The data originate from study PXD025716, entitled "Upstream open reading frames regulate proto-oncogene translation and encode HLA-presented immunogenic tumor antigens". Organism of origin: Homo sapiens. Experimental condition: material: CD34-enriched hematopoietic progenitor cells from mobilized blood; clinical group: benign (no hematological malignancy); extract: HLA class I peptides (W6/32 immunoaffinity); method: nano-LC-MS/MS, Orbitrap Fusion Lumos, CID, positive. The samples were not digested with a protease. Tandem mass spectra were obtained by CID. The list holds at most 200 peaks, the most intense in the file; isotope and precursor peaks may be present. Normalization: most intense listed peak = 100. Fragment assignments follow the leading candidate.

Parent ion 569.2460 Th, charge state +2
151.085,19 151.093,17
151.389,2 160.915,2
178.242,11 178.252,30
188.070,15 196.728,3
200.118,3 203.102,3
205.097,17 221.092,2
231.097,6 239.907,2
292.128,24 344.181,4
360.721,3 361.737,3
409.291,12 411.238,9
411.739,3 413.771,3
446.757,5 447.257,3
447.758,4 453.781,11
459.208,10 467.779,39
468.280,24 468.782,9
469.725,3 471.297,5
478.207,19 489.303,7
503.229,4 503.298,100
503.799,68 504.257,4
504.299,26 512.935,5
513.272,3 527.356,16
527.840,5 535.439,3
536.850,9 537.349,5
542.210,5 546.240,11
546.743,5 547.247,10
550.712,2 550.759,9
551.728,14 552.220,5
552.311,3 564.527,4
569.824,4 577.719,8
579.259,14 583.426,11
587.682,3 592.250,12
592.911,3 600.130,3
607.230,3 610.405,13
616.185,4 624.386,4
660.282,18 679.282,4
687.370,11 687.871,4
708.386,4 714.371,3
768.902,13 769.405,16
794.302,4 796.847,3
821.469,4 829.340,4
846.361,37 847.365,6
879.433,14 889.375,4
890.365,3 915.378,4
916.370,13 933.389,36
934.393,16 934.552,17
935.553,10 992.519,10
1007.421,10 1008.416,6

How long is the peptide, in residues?
It contains 9 residues.

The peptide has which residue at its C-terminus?
Residue: tryptophan (W).

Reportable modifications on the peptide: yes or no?
No reportable modification.

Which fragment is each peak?
a2 (203.102), y1 (205.097), b2 (231.097), y2 (292.128), b3 (344.181), b4 (459.208), y3 (478.207), b5 (546.240), y4 (592.250), b6 (660.282), y5 (679.282), y6 (794.302), b7-NH3 (829.340), b7 (846.361), b7 M+1 (847.365), y7-H2O (889.375), y7-NH3 (890.365), b8-H2O (915.378), b8-NH3 (916.370), b8 (933.389), b8 M+1 (934.393)

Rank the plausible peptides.
TELDSNWSW, 99%

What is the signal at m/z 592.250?
m/z 592.250 is labelled y4, which refers to the last 4 residues (NWSW), charge 1+.

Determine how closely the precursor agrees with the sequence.
The expected m/z is 569.2460, making the error 0.0 ppm.

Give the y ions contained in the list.
y1, y2, y3, y4, y5 and y6.